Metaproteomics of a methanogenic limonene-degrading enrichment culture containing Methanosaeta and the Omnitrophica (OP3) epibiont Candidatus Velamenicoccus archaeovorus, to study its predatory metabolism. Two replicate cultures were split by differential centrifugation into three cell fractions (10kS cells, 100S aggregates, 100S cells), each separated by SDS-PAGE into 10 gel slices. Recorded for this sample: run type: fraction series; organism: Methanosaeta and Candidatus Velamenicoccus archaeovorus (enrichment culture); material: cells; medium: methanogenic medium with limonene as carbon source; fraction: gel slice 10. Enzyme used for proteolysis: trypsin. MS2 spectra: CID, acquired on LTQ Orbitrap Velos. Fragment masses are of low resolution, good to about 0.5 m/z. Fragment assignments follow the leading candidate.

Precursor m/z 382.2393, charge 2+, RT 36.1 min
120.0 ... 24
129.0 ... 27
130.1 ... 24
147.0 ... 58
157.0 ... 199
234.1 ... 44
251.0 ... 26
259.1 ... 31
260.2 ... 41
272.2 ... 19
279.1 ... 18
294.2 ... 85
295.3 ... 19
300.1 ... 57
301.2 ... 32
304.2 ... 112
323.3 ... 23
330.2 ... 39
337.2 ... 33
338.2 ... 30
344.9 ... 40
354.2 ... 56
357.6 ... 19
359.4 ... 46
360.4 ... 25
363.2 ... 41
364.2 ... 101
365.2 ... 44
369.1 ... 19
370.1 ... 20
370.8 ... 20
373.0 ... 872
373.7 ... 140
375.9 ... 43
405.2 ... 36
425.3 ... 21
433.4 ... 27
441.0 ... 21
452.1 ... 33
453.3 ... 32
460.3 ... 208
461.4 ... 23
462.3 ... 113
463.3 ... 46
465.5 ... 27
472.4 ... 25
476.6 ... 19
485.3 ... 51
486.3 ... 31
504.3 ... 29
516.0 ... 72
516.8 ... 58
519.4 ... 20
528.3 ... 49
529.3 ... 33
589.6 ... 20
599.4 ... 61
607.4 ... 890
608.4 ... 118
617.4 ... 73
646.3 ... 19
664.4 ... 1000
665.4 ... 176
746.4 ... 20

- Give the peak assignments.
  147.0: y1 +K
260.2: y2 +L
359.4: y3 +V
460.3: y4 +T
607.4: y5 +F
664.4: y6 +G
157.0: b2 +VG
304.2: b3 +F
405.2: b4 +T
504.3: b5 +V
617.4: b6 +L
599.4: b6-H2O
373.0: p-H2O²⁺
120.0: imm(F)
461.4: y4+i
608.4: y5+i
665.4: y6+i

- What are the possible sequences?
  VGFTVLK
Match confidence: very strong

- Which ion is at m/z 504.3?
  The peak at m/z 504.3 belongs to b5, i.e. the first 5 residues (VGFTV), charge 1+.

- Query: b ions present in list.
  b2, b3, b4, b5 and b6.